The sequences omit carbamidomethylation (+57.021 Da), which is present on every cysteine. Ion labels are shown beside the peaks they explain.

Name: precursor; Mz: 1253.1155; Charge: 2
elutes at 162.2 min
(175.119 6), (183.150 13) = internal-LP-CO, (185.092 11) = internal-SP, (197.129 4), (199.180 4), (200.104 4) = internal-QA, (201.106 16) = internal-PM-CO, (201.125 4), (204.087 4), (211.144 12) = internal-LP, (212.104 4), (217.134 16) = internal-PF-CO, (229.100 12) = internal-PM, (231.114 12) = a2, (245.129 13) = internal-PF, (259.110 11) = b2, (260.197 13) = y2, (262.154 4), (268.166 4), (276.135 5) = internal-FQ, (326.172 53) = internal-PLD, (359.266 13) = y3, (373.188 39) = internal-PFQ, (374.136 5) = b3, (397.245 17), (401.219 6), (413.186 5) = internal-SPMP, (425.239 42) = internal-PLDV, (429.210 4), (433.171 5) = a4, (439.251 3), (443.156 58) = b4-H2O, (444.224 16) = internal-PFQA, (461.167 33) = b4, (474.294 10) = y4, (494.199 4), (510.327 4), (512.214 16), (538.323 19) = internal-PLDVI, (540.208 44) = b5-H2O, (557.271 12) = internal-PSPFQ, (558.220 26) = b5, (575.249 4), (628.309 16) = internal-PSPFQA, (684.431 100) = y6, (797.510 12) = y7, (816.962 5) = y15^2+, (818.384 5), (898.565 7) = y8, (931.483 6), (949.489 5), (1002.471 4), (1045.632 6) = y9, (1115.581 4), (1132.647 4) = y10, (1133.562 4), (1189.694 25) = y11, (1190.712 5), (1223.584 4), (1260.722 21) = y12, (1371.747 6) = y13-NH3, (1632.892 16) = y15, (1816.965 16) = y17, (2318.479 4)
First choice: (-17.03)-QFDSPMPSPFQAGSFTLPLDVIK (high)
Formula: C117H173N25O34S; Theoretical neutral mass: 2504.2297 Da; Error: -5.3 ppm; Matched intensity: 85%; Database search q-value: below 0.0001; From protein: Microtubule-associated protein (MAP2, A0ABI7YUH5); Residues: 471-493

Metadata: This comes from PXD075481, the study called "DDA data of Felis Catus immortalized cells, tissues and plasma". Taxon: Felis catus. Recorded for this sample: material: brain tissue; health: healthy. Proteolytic enzyme: trypsin. The peptide ions were fragmented by HCD; the mass spectrometer was Q Exactive HF.